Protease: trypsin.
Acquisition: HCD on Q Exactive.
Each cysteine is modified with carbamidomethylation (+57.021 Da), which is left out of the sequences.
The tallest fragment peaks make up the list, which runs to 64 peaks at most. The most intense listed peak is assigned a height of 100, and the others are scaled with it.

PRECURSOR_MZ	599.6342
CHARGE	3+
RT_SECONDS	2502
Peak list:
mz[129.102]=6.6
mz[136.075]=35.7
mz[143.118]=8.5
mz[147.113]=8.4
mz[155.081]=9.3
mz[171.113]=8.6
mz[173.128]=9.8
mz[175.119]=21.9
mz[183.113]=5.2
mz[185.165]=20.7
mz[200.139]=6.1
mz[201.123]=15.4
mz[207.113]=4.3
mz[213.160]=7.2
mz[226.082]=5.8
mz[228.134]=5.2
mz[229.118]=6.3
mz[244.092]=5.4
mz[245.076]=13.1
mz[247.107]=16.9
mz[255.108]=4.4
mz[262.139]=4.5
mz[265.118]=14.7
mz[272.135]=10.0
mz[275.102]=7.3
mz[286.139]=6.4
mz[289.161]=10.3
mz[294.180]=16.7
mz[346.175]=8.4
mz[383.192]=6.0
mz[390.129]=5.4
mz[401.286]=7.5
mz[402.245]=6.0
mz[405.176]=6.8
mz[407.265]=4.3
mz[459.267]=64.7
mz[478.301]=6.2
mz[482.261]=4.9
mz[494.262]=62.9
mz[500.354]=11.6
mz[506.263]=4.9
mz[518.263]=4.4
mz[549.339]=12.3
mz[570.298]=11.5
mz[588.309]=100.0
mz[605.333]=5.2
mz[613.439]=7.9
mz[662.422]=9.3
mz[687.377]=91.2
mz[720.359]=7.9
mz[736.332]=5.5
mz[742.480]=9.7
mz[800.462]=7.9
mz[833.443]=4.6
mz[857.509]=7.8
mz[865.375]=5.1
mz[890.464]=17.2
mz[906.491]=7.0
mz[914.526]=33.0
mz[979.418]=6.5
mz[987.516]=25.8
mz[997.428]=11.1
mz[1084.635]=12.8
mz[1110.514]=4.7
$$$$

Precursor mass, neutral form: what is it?
1795.881 Da, which is the difference m/z − 1.00728 multiplied by 3.

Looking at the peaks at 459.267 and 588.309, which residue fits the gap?
Gap: 129.042 | Match: glutamate (E) | Residue mass: 129.043

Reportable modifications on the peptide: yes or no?
Negative.

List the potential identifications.
- LSYATSMENIVEGLNR, probability 0.99

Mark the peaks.
136.08 -> imm(Y), 143.12 -> internal-GL-CO, 171.11 -> internal-GL, 173.13 -> a2, 175.12 -> y1, 183.11 -> b2-H2O, 200.14 -> internal-NI-CO, 201.12 -> b2, 226.08 -> internal-EN-H2O, 228.13 -> internal-NI, 229.12 -> internal-VE, 244.09 -> internal-EN, 272.14 -> y2-NH3, 286.14 -> internal-VEG, 289.16 -> y2, 346.18 -> b3-H2O, 402.25 -> y3, 459.27 -> y4, 518.26 -> b5-H2O, 570.30 -> y5-H2O, 588.31 -> y5, 687.38 -> y6, 736.33 -> b7-H2O, 800.46 -> y7, 865.38 -> b8-H2O, 979.42 -> b9-H2O, 997.43 -> b9, 1110.51 -> b10
Probable co-eluting peptide: VLPGIDVLMDK (2+), giving 147.11 -> y1, 213.16 -> b2, 262.14 -> y2, 506.26 -> y4, 605.33 -> y5, 720.36 -> y6, 833.44 -> y7, 890.46 -> y8, 987.52 -> y9